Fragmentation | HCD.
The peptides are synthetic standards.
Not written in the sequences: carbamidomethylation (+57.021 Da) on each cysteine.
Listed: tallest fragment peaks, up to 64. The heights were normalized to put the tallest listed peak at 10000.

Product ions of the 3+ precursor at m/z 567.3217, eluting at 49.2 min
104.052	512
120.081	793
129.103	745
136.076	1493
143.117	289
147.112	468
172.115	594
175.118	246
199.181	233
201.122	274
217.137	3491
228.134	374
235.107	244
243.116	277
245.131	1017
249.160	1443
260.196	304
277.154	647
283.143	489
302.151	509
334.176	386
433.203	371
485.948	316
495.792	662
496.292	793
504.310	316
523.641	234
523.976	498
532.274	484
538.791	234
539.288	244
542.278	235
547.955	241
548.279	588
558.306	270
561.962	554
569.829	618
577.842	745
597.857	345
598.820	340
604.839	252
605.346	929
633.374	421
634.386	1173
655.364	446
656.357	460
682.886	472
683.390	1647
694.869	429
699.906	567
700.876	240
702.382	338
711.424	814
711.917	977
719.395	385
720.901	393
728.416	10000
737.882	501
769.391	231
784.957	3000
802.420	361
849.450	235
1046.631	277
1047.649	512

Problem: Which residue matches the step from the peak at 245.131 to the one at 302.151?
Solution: With a residue mass of 57.021, glycine (G) matches the gap of 57.020.

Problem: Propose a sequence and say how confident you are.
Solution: MLGMLFHNIRNILK - 0.99

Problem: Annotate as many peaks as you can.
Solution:
* 104.05 = Imm-M
* 120.08 = Imm-F
* 129.10 = y1-H2O
* 147.11 = y1
* 217.14 = a2
* 228.13 = NI internal
* 245.13 = b2
* 260.20 = y2
* 302.15 = b3
* 485.95 = y12(3+)
* 495.79 = y8-NH3(2+)
* 496.29 = y8-NH3(2+)+i
* 504.31 = y8(2+)
* 523.64 = y13(3+)
* 577.84 = y9(2+)
* 634.39 = y10(2+)
* 699.91 = y11(2+)
* 728.42 = y12(2+)
* 784.96 = y13(2+)